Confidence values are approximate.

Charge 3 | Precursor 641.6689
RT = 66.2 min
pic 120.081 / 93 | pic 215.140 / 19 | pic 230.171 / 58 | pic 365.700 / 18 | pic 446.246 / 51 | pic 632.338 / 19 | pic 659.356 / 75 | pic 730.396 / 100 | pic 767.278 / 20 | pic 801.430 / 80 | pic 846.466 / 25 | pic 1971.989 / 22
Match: [TMT6plex]-ESVNAAFELTLAEGSR
Probability correct: 90%
Modifications: a TMT 6/10/11-plex tag on the N-terminus
Elemental formula: C80[13C]4H136N21[15N]O29
Calculated mass: 1921.9948 Da
Precursor error: -5.2 ppm
Share of listed intensity explained: 90%
Protein match: Enoyl-CoA hydratase, mitochondrial (echs1, Q7ZZ04)
Measured neutral mass: 1921.985 Da
Residues the ladder does not order: E1-S2, V3-N4, F7-E8, L9-T10, L11-R16
Matched peaks:
120.08	F immonium
215.14	internal LT
230.17	whole tag
446.25	b2
632.34	y6
659.36	b4
730.40	b5
801.43	b6
846.47	y8

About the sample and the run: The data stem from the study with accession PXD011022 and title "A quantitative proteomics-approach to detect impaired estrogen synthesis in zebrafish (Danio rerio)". The sample was sourced from Danio rerio. Sample conditions: material: testis; time: 21 days exposure. The proteins were cleaved with trypsin. Instrument: Q Exactive.